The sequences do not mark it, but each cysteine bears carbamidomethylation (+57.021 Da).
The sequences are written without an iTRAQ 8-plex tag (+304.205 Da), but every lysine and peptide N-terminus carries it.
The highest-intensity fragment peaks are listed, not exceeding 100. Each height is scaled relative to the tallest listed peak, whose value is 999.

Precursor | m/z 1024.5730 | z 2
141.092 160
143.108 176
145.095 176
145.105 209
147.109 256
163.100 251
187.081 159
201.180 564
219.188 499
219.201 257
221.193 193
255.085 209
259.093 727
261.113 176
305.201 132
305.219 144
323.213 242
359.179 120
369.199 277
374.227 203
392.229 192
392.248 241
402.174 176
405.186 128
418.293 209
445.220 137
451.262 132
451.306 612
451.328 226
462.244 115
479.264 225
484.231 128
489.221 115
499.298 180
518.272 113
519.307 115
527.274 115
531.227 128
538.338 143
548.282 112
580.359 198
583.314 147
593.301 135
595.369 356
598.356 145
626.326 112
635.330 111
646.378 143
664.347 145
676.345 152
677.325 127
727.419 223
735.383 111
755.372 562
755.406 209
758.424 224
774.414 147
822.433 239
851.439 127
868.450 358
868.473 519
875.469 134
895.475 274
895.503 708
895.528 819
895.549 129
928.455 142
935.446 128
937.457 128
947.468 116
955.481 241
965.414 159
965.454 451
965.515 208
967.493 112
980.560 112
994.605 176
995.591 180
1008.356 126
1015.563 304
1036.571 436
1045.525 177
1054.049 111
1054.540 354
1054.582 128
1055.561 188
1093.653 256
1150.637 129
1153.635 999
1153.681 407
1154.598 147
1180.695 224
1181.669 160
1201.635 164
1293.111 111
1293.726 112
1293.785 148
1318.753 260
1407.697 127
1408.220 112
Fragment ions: 1153.635 = b8+; 895.528 = y5+; 868.473 = b5+; 1036.571 = b7-H2O+; 1015.563 = parent-H2O++; 1093.653 = y7+; 392.248 = b1+; 451.328 = y1+; 1180.695 = y8+; 727.419 = y3+; 755.406 = b4+; 580.359 = y2+; 994.605 = y6+; 1293.785 = y9+; 598.356 = a3+; 538.338 = y7-H2O++; 1054.582 = b7+
Leading candidate: SSFEISVVPAFEK
Conf.: high, 99%
PTMs: only the fixed ones
Precursor mass error: -6.7 ppm
Intensity explained: 24%
Backbone bonds with an ion: 9 of 12
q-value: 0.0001
Observed mass: 2047.131 Da

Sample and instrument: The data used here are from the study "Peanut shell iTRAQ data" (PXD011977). The sample under study is from Arachis hypogaea. Conditions of this sample: run type: fraction series; material: shell; extract: high-pH reversed-phase peptide fraction; itraq channels: mixed treatment conditions. Enzymatic digestion was performed using trypsin. Instrument: TripleTOF 5600.